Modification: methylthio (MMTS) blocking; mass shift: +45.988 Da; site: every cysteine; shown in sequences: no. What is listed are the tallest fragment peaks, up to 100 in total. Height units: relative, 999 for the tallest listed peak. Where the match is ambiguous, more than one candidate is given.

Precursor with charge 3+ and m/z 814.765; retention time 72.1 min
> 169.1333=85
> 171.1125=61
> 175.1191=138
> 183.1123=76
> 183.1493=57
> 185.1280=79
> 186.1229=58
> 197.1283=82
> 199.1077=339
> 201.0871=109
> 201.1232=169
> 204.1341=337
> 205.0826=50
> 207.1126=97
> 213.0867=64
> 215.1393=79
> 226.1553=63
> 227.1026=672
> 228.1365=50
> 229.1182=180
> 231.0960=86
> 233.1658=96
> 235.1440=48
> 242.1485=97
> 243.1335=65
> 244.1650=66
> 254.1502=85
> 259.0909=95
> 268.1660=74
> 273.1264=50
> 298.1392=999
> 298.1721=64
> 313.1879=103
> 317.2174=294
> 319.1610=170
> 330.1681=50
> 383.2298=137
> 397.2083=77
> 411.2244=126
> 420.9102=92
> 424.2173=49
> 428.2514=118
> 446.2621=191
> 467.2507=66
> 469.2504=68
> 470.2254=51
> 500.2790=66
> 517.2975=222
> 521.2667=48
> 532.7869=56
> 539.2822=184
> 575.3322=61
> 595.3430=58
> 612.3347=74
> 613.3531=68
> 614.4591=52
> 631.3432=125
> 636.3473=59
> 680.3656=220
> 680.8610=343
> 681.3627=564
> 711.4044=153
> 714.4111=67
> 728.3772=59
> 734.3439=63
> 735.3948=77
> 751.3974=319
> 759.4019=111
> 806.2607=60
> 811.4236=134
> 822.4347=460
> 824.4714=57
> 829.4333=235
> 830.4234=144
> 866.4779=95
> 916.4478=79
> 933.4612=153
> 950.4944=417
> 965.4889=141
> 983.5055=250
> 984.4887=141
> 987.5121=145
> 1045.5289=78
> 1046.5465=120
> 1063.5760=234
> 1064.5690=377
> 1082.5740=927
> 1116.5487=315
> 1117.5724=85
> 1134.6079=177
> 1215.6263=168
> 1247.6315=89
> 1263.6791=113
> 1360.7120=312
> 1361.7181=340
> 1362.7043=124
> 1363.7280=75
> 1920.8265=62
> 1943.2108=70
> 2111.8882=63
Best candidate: EELKLTDPGVPEALQAAYAELGK [99%]
Matched intensity: 71%
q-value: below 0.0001
Species: Diaphorina citri
Observed mass: 2441.273 Da
Order not shown by the fragments: L3-K4, P8-G9, G22-K23
What each peak is:
169.1333 internal-VP-CO
171.1125 internal-LG
185.1280 internal-AL
186.1229 y2-H2O
197.1283 internal-VP
199.1077 internal-PE-CO
201.0871 internal-EA
204.1341 y2
213.0867 internal-DP
215.1393 internal-LT
227.1026 internal-PE
231.0960 a2
242.1485 internal-LQ
243.1335 internal-EL
254.1502 internal-PGV
259.0909 b2
298.1392 internal-PEA
298.1721 b5-H2O^2
313.1879 internal-ALQ
317.2174 y3
330.1681 internal-LTD
397.2083 internal-VPEA
411.2244 internal-PEAL
428.2514 y4-H2O
446.2621 y4
500.2790 b4
517.2975 y5
532.7869 b10-H2O^2
539.2822 internal-PEALQ
595.3430 b5-H2O
613.3531 b5
680.3656 y6
680.8610 y13^2
681.3627 b13-H2O^2
714.4111 b6
751.3974 y7
811.4236 b7-H2O
822.4347 y8
829.4333 b7
933.4612 y9-NH3
950.4944 y9
965.4889 b9-H2O
983.5055 b9
1046.5465 y10-NH3
1063.5760 y10
1064.5690 b10-H2O
1082.5740 b10
1117.5724 y11-NH3
1134.6079 y11
1263.6791 y12
1360.7120 y13
1361.7181 y13 M+1

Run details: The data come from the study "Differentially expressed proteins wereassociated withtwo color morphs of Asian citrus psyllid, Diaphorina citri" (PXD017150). The biological source of the sample is Diaphorina citri. Enzymatic digestion was performed using trypsin. Data acquired on Q Exactive.